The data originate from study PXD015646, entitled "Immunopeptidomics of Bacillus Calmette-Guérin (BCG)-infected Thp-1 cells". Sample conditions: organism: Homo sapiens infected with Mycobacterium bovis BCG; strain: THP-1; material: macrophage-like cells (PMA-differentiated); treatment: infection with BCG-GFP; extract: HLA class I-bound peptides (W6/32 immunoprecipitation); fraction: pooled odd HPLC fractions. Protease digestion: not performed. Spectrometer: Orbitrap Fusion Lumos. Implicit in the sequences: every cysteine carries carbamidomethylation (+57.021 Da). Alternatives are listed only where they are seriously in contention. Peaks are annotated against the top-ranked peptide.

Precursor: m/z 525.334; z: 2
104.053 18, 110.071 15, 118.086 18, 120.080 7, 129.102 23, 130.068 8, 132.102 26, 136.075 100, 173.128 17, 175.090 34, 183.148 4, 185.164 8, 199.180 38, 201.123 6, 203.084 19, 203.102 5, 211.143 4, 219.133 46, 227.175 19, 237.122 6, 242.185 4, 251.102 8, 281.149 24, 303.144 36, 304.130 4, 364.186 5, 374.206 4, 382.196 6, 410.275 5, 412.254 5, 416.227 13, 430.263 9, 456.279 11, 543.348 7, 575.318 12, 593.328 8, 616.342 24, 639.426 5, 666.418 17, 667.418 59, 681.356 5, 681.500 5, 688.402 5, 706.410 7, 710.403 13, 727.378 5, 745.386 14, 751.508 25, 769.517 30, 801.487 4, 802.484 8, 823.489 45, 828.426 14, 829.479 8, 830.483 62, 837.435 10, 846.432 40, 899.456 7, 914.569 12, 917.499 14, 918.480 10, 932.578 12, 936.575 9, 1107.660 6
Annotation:
* 118.086 = y1
* 136.075 = Imm-Y
* 199.180 = a2
* 227.175 = b2
* 281.149 = y2
* 364.186 = y3-18
* 382.196 = y3
* 430.263 = int. KSLT
* 710.403 = y6
* 751.508 = b7-18
* 769.517 = b7
* 823.489 = y7
* 914.569 = b8-18
* 932.578 = b8
* 936.575 = y8
Hits: {"LLLKSLTYV": "secure, 99%"}
Modifications: none
Matched intensity: 34%
Bond coverage: 6 of 8
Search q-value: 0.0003
Observed mass: 1048.653 Da